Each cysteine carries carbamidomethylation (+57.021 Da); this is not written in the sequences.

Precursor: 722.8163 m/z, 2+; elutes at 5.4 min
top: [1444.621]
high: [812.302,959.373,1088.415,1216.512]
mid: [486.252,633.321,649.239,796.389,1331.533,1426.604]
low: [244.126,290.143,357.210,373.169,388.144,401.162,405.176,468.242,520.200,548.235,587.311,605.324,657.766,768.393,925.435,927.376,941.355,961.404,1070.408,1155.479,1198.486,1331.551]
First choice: LDKEFYEDDDR (confident, 99%)
Mods: none
Elemental formula: C62H89N15O25
Mass error: +1.8 ppm
Matched intensity: 94%
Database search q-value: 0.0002
Protein's organism: Mus musculus
Order not shown by the fragments: D10-R11
Labelled peaks:
int DK: 244.126
y2: 290.143
b3: 357.210
int DKE: 373.169
y3-17: 388.144
y3: 405.176
b4-18: 468.242
b4: 486.252
y4: 520.200
a5: 605.324
b5: 633.321
y5: 649.239
y10-17^2: 657.766
a6: 768.393
b6: 796.389
y6: 812.302
b7: 925.435
y7-18: 941.355
y7: 959.373
y8-18: 1070.408
y8: 1088.415
b9: 1155.479
y9-18: 1198.486
y9: 1216.512
y10: 1331.533
precursor: 1444.621

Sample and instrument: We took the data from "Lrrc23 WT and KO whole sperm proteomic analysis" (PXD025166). The material is from Mus musculus. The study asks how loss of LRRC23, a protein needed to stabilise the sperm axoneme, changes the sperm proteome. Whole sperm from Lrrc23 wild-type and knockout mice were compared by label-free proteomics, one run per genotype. Sperm lysed in 6 M urea, methanol-chloroform precipitation, Rapigest, DTT reduction, iodoacetamide alkylation, in-solution trypsin digestion, C18 tip cleanup; nanoLC C18 18-min gradient on timsTOF Pro, positive mode. Conditions of this sample: material: sperm; genotype: wild type; extract: urea lysate, trypsin digest. Protease for the digest: trypsin. Source instrument: timsTOF Pro.